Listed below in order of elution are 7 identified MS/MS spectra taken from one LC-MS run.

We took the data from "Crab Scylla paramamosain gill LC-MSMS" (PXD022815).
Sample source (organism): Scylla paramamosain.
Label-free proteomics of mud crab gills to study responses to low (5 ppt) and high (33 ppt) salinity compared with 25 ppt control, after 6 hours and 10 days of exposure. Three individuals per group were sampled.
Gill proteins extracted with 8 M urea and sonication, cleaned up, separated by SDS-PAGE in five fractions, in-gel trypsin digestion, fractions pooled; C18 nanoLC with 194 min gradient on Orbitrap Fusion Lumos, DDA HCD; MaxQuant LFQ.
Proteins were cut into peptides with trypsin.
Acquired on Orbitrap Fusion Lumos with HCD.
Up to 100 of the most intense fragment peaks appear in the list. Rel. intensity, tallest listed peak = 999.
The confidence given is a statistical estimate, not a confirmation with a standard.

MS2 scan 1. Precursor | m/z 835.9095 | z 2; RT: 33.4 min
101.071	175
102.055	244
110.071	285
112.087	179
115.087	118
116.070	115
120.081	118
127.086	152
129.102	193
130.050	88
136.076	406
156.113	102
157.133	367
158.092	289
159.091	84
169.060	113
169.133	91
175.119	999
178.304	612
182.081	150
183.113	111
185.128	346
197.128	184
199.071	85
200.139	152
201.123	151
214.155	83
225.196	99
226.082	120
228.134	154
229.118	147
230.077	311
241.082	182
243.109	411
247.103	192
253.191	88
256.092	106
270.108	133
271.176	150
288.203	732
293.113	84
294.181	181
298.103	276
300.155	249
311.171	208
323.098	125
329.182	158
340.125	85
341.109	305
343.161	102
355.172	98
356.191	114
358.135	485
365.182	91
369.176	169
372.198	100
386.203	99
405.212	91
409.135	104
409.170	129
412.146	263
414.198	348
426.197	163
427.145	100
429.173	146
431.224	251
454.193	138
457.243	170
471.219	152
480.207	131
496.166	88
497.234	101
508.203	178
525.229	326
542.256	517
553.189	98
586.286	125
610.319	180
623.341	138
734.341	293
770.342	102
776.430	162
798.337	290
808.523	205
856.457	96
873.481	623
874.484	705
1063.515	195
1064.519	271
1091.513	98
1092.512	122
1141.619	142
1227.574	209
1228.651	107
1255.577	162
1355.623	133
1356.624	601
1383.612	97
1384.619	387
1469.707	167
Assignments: [(175.119, "y1 +R"), (288.203, "y2 +L"), (776.430, "y6"), (873.481, "y7 +P"), (169.060, "b2 +(pyro)-QG"), (298.103, "b3 +E"), (427.145, "b4 +E"), (798.337, "b8"), (1091.513, "b11 +PPV"), (1383.612, "b13 +YE"), (158.092, "y1-NH3"), (271.176, "y2-NH3"), (856.457, "y7-NH3"), (409.135, "b4-H2O"), (496.166, "b5-H2O"), (553.189, "b6-H2O"), (270.108, "a3"), (770.342, "a8"), (1063.515, "a11"), (1355.623, "a13"), (294.181, "PPV internal"), (372.198, "SGAR internal"), (457.243, "PPVY internal"), (586.286, "PPVYE internal"), (101.071, "imm Q"), (102.055, "imm E"), (112.087, "imm R-NH3"), (136.076, "imm Y"), (1092.512, "b11 M+1")]
Ranked matches:
1) (pyro)-QGEESGARPPVYELR (99%)
Chemical formula: C72H111N21O25
Calculated mass: 1669.8060 Da
Mass error: -0.9 ppm
Matched intensity: 32%
Order not fixed by the main ion series: Q1-G2, S5-R8, P10-V11, Y12-E13

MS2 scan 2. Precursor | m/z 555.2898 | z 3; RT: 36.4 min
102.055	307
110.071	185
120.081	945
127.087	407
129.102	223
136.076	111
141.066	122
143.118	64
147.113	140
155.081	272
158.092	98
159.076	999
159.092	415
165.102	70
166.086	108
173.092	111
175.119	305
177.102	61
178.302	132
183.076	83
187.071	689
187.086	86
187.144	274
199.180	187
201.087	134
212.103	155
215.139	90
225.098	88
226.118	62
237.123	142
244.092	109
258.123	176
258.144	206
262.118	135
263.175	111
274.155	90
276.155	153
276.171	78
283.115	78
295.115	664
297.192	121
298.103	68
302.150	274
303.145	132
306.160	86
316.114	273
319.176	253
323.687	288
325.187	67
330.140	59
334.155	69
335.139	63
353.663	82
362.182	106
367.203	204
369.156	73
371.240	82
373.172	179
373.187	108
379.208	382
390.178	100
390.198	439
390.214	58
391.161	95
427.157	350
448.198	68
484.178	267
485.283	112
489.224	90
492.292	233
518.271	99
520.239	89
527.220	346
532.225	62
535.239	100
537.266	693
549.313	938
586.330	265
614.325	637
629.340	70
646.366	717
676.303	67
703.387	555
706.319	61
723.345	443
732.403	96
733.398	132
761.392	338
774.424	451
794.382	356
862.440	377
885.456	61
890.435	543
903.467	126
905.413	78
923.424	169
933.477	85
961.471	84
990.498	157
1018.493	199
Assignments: [(175.119, "y1 +R"), (379.208, "y3 +GF"), (492.292, "y4 +I"), (549.313, "y5 +G"), (646.366, "y6 +P"), (323.687, "y6++"), (703.387, "y7 +G"), (774.424, "y8 +A"), (903.467, "y9 +E"), (215.139, "b2 +TI"), (371.240, "b3 +R"), (485.283, "b4 +N"), (614.325, "b5 +E"), (761.392, "b6 +F"), (890.435, "b7 +E"), (961.471, "b8 +A"), (1018.493, "b9 +G"), (158.092, "y1-NH3"), (362.182, "y3-NH3"), (629.340, "y6-NH3"), (885.456, "y9-H2O"), (187.144, "a2"), (586.330, "a5"), (733.398, "a6"), (862.440, "a7"), (933.477, "a8"), (990.498, "a9"), (212.103, "GPG internal"), (226.118, "AGP internal"), (325.187, "GPGI internal"), (391.161, "NEF internal"), (102.055, "imm E"), (120.081, "imm F")]
Ranked matches:
1) TIRNEFEAGPGIGFR (99%)
Chemical formula: C74H114N22O22
Calculated mass: 1662.8478 Da
Mass error: -0.1 ppm
Matched intensity: 42%
Order not fixed by the main ion series: T1-I2, G13-F14

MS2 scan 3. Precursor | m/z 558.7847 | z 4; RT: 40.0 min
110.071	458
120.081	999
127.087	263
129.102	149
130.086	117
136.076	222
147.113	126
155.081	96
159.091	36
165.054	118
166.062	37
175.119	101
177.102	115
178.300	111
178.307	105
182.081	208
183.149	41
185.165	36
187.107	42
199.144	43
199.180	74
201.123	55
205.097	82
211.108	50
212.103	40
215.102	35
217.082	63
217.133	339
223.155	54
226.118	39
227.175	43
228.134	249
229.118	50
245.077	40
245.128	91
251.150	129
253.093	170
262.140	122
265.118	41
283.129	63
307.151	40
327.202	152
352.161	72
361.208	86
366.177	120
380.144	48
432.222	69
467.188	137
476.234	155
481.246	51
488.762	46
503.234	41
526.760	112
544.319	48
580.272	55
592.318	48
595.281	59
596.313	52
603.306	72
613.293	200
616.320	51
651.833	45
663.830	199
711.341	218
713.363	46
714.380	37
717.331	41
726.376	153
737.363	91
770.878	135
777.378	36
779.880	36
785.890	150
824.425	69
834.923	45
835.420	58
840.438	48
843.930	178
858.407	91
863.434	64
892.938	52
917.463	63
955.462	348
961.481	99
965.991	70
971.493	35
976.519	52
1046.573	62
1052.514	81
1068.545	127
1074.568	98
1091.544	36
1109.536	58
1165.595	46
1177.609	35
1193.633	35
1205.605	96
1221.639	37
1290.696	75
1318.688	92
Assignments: [(147.113, "y1 +K"), (262.140, "y2 +D"), (361.208, "y3 +V"), (476.234, "y4 +D"), (613.293, "y5 +H"), (307.151, "y5++"), (726.376, "y6 +L"), (863.434, "y7 +H"), (432.222, "y7++"), (976.519, "y8 +I"), (488.762, "y8++"), (1091.544, "y9 +D"), (843.930, "y14++"), (917.463, "y15++ +F"), (965.991, "y16++ +P"), (205.097, "b2 +FG"), (129.102, "y1-H2O"), (130.086, "y1-NH3"), (595.281, "y5-H2O"), (834.923, "y14-H2O++"), (835.420, "y14-NH3++"), (177.102, "a2"), (352.161, "HDV internal"), (366.177, "DIH internal"), (467.188, "HDVD internal"), (503.234, "HLHD internal"), (596.313, "PIRND internal"), (711.341, "PIRNDD internal"), (110.071, "imm H"), (120.081, "imm F")]
Ranked matches:
1) FGPPFPIRNDDIHLHDVDK (99%)
Chemical formula: C102H150N28O29
Calculated mass: 2231.1124 Da
Mass error: -1.2 ppm
Matched intensity: 41%
Order not fixed by the main ion series: F1-G2, P6-D10

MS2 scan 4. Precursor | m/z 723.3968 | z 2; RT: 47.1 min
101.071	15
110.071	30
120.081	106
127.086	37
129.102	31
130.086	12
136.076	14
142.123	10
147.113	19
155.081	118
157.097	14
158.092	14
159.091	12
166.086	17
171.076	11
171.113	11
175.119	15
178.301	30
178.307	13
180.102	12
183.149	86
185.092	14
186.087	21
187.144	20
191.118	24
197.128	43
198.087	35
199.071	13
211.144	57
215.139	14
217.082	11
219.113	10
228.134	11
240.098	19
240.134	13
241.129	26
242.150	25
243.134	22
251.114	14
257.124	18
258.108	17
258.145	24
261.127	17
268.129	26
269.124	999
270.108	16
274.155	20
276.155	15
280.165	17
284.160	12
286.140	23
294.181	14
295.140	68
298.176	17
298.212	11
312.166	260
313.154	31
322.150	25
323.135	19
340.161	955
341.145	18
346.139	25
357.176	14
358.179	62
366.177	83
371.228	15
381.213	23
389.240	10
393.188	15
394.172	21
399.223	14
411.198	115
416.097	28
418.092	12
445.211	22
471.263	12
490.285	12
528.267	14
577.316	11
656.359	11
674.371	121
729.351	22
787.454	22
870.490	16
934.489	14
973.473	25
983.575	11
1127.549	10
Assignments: [(147.113, "y1 +K"), (276.155, "y2 +E"), (389.240, "y3 +I"), (490.285, "y4 +T"), (577.316, "y5 +S"), (674.371, "y6 +P"), (787.454, "y7 +I"), (934.489, "y8 +M(ox)"), (215.139, "b2 +IT"), (399.223, "b4 +SP"), (129.102, "y1-H2O"), (130.086, "y1-NH3"), (258.145, "y2-H2O"), (371.228, "y3-H2O"), (656.359, "y6-H2O"), (870.490, "y8-CH4SO"), (983.575, "y9-CH4SO"), (197.128, "b2-H2O"), (284.160, "b3-H2O"), (381.213, "b4-H2O"), (187.144, "a2")]
Ranked matches:
1) ITSPLM(ox)IPSTIEK (90%)
Chemical formula: C64H112N14O21S
Calculated mass: 1444.7847 Da
Mass error: -3.9 ppm
Matched intensity: 11%
Order not fixed by the main ion series: I1-T2, S3-P4

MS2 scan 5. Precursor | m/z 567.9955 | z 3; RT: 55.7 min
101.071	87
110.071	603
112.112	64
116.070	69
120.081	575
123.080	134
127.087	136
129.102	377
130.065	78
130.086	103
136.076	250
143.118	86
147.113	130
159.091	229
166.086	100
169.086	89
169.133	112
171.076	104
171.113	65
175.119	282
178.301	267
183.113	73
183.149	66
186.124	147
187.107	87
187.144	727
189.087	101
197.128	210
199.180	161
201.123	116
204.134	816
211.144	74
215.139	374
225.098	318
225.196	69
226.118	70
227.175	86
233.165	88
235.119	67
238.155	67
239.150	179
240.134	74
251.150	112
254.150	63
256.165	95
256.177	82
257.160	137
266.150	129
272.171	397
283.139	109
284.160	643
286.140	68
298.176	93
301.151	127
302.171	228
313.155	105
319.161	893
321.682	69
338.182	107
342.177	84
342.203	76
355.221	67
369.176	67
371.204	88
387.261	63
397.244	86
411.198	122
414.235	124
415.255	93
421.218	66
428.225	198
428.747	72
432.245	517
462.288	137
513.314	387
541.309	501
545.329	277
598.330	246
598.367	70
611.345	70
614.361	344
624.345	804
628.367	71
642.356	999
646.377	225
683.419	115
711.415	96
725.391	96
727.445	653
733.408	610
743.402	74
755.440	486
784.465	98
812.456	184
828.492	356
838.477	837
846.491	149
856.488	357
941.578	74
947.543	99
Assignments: [(147.113, "y1 +K"), (204.134, "y2 +G"), (319.161, "y3 +D"), (432.245, "y4 +I"), (545.329, "y5 +L"), (646.377, "y6 +T"), (733.408, "y7 +S"), (846.491, "y8 +L"), (947.543, "y9 +T"), (256.177, "b2 +VR"), (371.204, "b3 +D"), (428.225, "b4 +G"), (541.309, "b5 +I"), (642.356, "b6 +T"), (321.682, "b6++"), (755.440, "b7 +L"), (856.488, "b8 +T"), (428.747, "b8++"), (129.102, "y1-H2O"), (130.086, "y1-NH3"), (186.124, "y2-H2O"), (187.107, "y2-NH3"), (301.151, "y3-H2O"), (414.235, "y4-H2O"), (628.367, "y6-H2O"), (239.150, "b2-NH3"), (120.081, "b2-NH3++"), (411.198, "b4-NH3"), (624.345, "b6-H2O"), (838.477, "b8-H2O"), (513.314, "a5"), (614.361, "a6"), (727.445, "a7"), (828.492, "a8"), (143.118, "GI-CO internal"), (171.076, "ST-H2O internal"), (171.113, "GI internal"), (183.113, "LS-H2O internal"), (187.144, "IT-CO internal"), (189.087, "ST internal"), (197.128, "IT-H2O internal"), (199.180, "LI-CO internal"), (201.123, "LS internal"), (215.139, "IT internal"), (227.175, "LI internal"), (284.160, "TLS-H2O internal"), (286.140, "DGI internal"), (302.171, "TLS internal"), (342.203, "LID internal"), (415.255, "LTLS internal")]
Ranked matches:
1) VRDGITLTLSTLIDGK (99%)
Chemical formula: C74H132N20O25
Calculated mass: 1700.9672 Da
Mass error: -1.5 ppm
Matched intensity: 70%
Order not fixed by the main ion series: V1-R2

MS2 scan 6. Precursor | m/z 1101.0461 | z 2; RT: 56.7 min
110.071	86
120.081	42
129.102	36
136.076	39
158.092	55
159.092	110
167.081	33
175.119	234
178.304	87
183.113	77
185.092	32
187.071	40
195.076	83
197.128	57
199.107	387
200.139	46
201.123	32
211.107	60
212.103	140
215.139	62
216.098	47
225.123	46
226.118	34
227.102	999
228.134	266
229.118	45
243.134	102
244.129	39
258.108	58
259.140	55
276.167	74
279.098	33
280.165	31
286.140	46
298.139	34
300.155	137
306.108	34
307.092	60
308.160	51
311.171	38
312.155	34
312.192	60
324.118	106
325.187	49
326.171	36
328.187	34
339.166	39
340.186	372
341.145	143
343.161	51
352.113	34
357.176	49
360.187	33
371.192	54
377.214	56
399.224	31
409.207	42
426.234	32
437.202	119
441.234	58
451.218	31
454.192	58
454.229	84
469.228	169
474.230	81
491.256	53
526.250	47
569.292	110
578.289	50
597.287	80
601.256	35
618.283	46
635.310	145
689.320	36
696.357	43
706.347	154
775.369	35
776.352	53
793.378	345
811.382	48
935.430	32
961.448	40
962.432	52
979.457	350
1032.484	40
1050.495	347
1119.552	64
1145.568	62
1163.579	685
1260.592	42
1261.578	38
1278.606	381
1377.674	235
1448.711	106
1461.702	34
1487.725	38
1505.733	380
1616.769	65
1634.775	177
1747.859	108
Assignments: [(175.119, "y1 +R"), (276.167, "y2 +T"), (377.214, "y3 +T"), (491.256, "y4 +N"), (578.289, "y5 +S"), (635.310, "y6 +G"), (706.347, "y7 +A"), (793.378, "y8 +S"), (979.457, "y9 +W"), (1050.495, "y10 +A"), (1163.579, "y11 +L"), (1278.606, "y12 +D"), (1377.674, "y13 +V"), (1448.711, "y14 +A"), (1505.733, "y15 +G"), (1634.775, "y16 +E"), (1747.859, "y17 +L"), (228.134, "b2 +IN"), (325.187, "b3 +P"), (454.229, "b4 +E"), (696.357, "b6 +LE"), (158.092, "y1-NH3"), (259.140, "y2-NH3"), (360.187, "y3-NH3"), (474.230, "y4-NH3"), (618.283, "y6-NH3"), (689.320, "y7-NH3"), (775.369, "y8-H2O"), (776.352, "y8-NH3"), (961.448, "y9-H2O"), (962.432, "y9-NH3"), (1032.484, "y10-H2O"), (1145.568, "y11-H2O"), (1260.592, "y12-H2O"), (1261.578, "y12-NH3"), (1487.725, "y15-H2O"), (1616.769, "y16-H2O"), (211.107, "b2-NH3"), (308.160, "b3-NH3"), (437.202, "b4-NH3"), (200.139, "a2"), (426.234, "a4"), (187.071, "EG internal"), (199.107, "PE-CO internal"), (201.123, "DL-CO internal"), (212.103, "NP internal"), (215.139, "EL-CO internal"), (216.098, "NT internal"), (225.123, "EL-H2O internal"), (227.102, "PE internal"), (229.118, "DL internal"), (243.134, "EL internal"), (258.108, "EGA internal"), (286.140, "AVD internal"), (300.155, "LEG internal"), (328.187, "VDL internal"), (340.186, "PEL internal"), (341.145, "NPE internal"), (343.161, "GAVD internal"), (357.176, "EGAV internal"), (371.192, "LEGA internal"), (399.224, "AVDL internal"), (469.228, "PELE internal"), (526.250, "PELEG internal"), (597.287, "PELEGA internal"), (159.092, "imm W")]
Ranked matches:
1) INPELEGAVDLAWSAGSNTTR (99%)
Chemical formula: C94H149N27O34
Calculated mass: 2200.0760 Da
Mass error: +0.7 ppm
Matched intensity: 84%
Order not fixed by the main ion series: I1-N2

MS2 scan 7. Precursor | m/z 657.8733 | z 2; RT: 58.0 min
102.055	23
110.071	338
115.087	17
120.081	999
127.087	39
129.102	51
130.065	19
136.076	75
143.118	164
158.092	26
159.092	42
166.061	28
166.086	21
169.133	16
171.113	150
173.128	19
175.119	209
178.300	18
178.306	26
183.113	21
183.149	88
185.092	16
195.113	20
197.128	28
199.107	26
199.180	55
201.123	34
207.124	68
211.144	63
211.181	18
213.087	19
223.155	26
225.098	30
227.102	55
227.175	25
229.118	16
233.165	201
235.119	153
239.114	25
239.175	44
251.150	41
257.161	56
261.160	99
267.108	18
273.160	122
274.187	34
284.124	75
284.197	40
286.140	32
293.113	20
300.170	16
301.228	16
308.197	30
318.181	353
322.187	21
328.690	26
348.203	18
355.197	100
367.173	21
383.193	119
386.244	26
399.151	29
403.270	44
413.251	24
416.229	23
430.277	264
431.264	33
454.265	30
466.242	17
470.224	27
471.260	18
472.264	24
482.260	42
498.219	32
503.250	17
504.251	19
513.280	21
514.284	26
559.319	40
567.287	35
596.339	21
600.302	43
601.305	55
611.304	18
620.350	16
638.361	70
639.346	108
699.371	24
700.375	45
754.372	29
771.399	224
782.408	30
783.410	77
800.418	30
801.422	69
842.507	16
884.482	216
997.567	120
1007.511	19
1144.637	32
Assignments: [(175.119, "y1 +R"), (274.187, "y2 +V"), (430.277, "y4 +GV"), (559.319, "y5 +E"), (328.690, "y6++ +P"), (771.399, "y7 +D"), (884.482, "y8 +I"), (997.567, "y9 +L"), (1144.637, "y10 +F"), (171.113, "b2 +GL"), (318.181, "b3 +F"), (431.264, "b4 +L"), (158.092, "y1-NH3"), (257.161, "y2-NH3"), (638.361, "y6-H2O"), (639.346, "y6-NH3"), (754.372, "y7-NH3"), (300.170, "b3-H2O"), (413.251, "b4-H2O"), (143.118, "a2"), (403.270, "a4"), (185.092, "DP-CO internal"), (199.107, "PE-CO internal"), (199.180, "LI-CO internal"), (201.123, "ID-CO internal"), (213.087, "DP internal"), (227.102, "PE internal"), (227.175, "LI internal"), (229.118, "ID internal"), (233.165, "LF-CO internal"), (261.160, "LF internal"), (284.124, "PEG internal"), (286.140, "EGV internal"), (383.193, "PEGV internal"), (399.151, "DPEG internal"), (482.260, "PEGVV internal"), (102.055, "imm E"), (120.081, "imm F")]
Ranked matches:
1) GLFLIDPEGVVR (99%)
Chemical formula: C61H99N15O17
Calculated mass: 1313.7343 Da
Mass error: -1.7 ppm
Matched intensity: 62%
Order not fixed by the main ion series: G1-L2, G9-V10